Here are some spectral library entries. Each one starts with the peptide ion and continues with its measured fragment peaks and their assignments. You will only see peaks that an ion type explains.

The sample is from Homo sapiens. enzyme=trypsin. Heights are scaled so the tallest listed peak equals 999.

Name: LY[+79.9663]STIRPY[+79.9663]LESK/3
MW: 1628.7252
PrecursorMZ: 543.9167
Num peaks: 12
357.118 58 b2
407.704 81 b6^2+
538.251 96 parent-NH3^3+
577.736 81 b8^2+
634.284 85 b9^2+
637.315 196 y10^2+
719.302 32 y5
816.351 56 y6
883.445 96 a7
911.423 44 b7
1516.654 326 y11
1629.733 999 parent
Probability correct: 95%

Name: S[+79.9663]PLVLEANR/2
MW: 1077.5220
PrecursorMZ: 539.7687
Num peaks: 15
280.169 146 b3-H3PO4
360.134 36 b3-H2O
360.199 28 y3
378.142 23 b3
379.233 35 b4-H3PO4
449.214 53 a4
477.212 26 b4
489.243 167 y4
530.766 51 parent-H2O^2+
584.316 46 y5-H2O
585.298 20 y5-NH3
602.329 509 y5
684.370 22 y6-NH3
701.392 999 y6
814.477 93 y7
Probability correct: 99%